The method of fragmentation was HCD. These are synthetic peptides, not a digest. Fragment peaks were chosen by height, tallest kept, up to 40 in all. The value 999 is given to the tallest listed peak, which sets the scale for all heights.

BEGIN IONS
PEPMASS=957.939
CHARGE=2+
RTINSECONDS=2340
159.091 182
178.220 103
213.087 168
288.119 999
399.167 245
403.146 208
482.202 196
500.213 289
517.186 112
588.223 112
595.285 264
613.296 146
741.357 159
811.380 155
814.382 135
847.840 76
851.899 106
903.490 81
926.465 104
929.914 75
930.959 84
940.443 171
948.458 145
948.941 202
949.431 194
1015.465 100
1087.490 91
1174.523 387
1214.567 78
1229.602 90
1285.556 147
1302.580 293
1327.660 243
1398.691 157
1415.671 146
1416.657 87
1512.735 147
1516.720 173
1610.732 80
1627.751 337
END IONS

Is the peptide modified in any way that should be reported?
The answer is no.

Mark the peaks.
288.119 = y3, 1174.523 = y11, 1627.751 = b14, 1302.580 = y12, 500.213 = b4, 595.285 = b5-H2O, 399.167 = b3, 1327.660 = b11, 403.146 = y4, 948.941 = prec-H2O++, 482.202 = b4-H2O, 949.431 = prec-NH3++, 159.091 = W immonium, 1516.720 = y14, 940.443 = y9-H2O, 213.087 = b2, 741.357 = b6, 1398.691 = b12, 1512.735 = b13, 1285.556 = y12-NH3, 613.296 = b5, 1415.671 = y13, 814.382 = b14++, 588.223 = y6, 517.186 = y5, 851.899 = y15++, 1087.490 = y10, 1610.732 = b14-NH3, 1214.567 = b10

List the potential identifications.
DPWTLQSEEKIANDPDG - high

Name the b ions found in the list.
b2, b3, b4, b5, b6, b10, b11, b12, b13 and b14.

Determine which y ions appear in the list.
y3, y4, y5, y6, y10, y11, y12, y13, y14 and y15.

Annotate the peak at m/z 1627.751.
m/z: 1627.751 | Ion: b14 | Description: the first 14 residues (DPWTLQSEEKIAND), charge 1+

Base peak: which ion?
The identity of the m/z 288.119 peak is y3: the last 3 residues (PDG), charge 1+.